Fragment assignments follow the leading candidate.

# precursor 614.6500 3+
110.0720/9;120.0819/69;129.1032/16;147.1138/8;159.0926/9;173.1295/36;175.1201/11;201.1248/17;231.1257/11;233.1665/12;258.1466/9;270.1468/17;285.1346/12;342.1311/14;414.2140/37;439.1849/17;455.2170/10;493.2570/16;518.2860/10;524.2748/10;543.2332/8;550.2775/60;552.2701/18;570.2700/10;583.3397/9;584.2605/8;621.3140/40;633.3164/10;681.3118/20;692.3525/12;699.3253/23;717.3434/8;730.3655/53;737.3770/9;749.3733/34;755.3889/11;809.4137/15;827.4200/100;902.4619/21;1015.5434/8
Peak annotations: y1 +K (147.1138) | y4 +ELE (518.2860) | y5 +D (633.3164) | y6 +P (730.3655) | y7 +P (827.4200) | y7²⁺ (414.2140) | b5 (583.3397) | b7 +GD (755.3889) | b8 +F (902.4619) | b9 +L (1015.5434) | y1-H2O (129.1032) | y2-H2O (258.1466) | y7-H2O (809.4137) | y11-H2O²⁺ (621.3140) | b7-H2O (737.3770) | HF internal (285.1346) | PDE internal (342.1311) | PPDE internal (439.1849) | PDEL internal (455.2170) | PPDEL internal (552.2701) | PDELE internal (584.2605) | PPDELE internal (681.3118) | immonium H (110.0720) | immonium F (120.0819)
Match: GKHFIGDFLPPDELEK
Estimated probability: 0.90
PTMs: none
Monoisotopic mass: 1840.9359 Da
Protein: SURP and G-patch domain-containing protein 1 (SUGP1, Q8IWZ8)
Species: Homo sapiens
Precursor neutral mass: 1840.928 Da
Residues the ladder does not order: G1-I5, G6-D7, E13-E15

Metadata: This sample is of Homo sapiens origin. Proteins were subjected to digestion with trypsin. Fragmentation by HCD.